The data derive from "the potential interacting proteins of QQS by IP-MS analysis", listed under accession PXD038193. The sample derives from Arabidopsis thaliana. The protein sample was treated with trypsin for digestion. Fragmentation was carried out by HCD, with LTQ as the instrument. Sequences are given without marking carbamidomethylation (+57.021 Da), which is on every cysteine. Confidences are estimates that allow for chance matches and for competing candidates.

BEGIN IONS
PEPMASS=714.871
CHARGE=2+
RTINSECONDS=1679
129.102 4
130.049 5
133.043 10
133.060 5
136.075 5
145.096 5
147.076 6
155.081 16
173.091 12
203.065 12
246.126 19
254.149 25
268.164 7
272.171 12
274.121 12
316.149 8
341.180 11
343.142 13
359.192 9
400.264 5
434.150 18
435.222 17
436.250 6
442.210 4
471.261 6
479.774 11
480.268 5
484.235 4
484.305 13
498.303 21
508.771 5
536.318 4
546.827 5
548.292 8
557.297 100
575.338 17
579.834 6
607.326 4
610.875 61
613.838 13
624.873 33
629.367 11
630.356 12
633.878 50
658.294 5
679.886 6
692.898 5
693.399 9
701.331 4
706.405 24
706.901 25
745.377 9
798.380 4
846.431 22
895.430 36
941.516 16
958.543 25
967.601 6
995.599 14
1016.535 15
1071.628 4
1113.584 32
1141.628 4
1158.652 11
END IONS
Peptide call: SDLPGLTDTEKPR - high, 99%
Mods: none | Share of listed intensity explained: 32% | Bond coverage: 8 of 12 | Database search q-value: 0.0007 | Source protein: Small ribosomal subunit protein eS6y (RPS6B, P51430) | Protein positions: 121-133 | Taxon: Arabidopsis thaliana | Neutral mass: 1427.727 Da | Specificity: one end was not made by the enzyme
Peak labels: 557.297 = y10++; 1113.584 = y10+; 846.431 = y7+; 1016.535 = y9+; 613.838 = y11++; 272.171 = y2+; 630.356 = y5+; 203.065 = b2+; 341.180 = TEK-H2O internal; 745.377 = y6+; 359.192 = TEK internal; 548.292 = y10-H2O++; 316.149 = b3+; 268.164 = LPG internal; 471.261 = y8-H2O++; 400.264 = y3+; 508.771 = y9++; 484.235 = PGLTD internal